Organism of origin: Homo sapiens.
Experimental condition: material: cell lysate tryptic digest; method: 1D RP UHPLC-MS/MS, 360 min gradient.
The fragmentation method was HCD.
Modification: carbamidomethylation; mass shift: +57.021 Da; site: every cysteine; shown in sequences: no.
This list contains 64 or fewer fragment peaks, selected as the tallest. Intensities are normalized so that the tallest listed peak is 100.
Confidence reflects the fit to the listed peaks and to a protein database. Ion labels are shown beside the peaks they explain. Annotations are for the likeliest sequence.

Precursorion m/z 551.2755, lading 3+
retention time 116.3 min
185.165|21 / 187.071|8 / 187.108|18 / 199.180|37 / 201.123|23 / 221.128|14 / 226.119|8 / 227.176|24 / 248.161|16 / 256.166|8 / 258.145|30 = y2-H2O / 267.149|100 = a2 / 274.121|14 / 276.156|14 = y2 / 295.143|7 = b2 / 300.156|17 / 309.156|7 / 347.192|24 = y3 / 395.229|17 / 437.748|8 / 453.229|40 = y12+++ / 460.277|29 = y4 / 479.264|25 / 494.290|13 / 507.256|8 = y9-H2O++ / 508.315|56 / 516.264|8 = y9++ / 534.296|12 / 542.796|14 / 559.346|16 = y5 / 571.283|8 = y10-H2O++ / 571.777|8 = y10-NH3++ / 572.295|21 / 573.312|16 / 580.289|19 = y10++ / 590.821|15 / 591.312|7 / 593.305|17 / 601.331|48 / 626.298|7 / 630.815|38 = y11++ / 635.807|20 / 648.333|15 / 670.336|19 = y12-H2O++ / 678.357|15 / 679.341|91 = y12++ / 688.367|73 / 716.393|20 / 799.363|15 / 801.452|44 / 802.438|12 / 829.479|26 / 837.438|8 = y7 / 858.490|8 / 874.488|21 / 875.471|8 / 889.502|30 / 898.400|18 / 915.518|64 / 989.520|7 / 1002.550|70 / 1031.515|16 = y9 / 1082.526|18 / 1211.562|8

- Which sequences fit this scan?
  FFPTQGHDYVLAEK (99%)